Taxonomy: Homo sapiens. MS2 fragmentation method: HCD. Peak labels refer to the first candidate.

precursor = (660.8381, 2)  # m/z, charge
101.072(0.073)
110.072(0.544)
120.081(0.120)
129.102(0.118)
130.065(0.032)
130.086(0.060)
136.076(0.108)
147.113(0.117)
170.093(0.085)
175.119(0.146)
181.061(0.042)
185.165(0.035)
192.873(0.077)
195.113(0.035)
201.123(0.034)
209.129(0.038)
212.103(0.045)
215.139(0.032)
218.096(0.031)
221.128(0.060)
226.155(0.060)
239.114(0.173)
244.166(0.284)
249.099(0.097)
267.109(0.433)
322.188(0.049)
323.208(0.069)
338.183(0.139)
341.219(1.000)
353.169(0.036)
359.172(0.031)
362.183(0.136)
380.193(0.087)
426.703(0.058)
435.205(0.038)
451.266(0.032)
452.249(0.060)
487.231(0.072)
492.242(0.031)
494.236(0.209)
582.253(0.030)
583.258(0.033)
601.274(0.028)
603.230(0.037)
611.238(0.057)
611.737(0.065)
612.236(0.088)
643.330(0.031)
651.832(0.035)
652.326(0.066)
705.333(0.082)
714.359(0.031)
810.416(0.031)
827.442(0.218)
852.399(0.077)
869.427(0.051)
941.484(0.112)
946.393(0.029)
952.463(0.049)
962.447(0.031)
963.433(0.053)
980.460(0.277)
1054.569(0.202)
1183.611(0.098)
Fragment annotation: y3 341.22, H immonium 110.07, b2 267.11, y2 244.17, b8 980.46, y7 827.44, b4 494.24, y9 1054.57, a2 239.11, b3-H2O 362.18, F immonium 120.08, y1-H2O 129.10, y1 147.11, y8 941.48, y10 1183.61, b2-H2O 249.10, b3 380.19, b6 705.33, b7 852.40, Q immonium 101.07, internal-PNFQ 487.23, y3-H2O 323.21, p-NH3++ 652.33, y4-NH3 452.25, y1-NH3 130.09, y2-H2O 226.16, b7++ 426.70, b8-NH3 963.43, a8 952.46, internal-NP 212.10, b6++ 353.17, internal-PP 195.11, p-H2O++ 651.83, y4-H2O 451.27, y7-NH3 810.42, internal-PNF 359.17, b8-H2O 962.45
Candidates, best first:
  HELNPNFQPPK [99%]
Modifications: none
Monoisotopic mass: 1319.6622 Da
Mass error: -0.4 ppm
Bond coverage: 9 of 10
Protein: Asparagine--tRNA ligase, cytoplasmic (NARS1, O43776)
Protein positions: 375-385
Order not fixed by the main ion series: P5-N6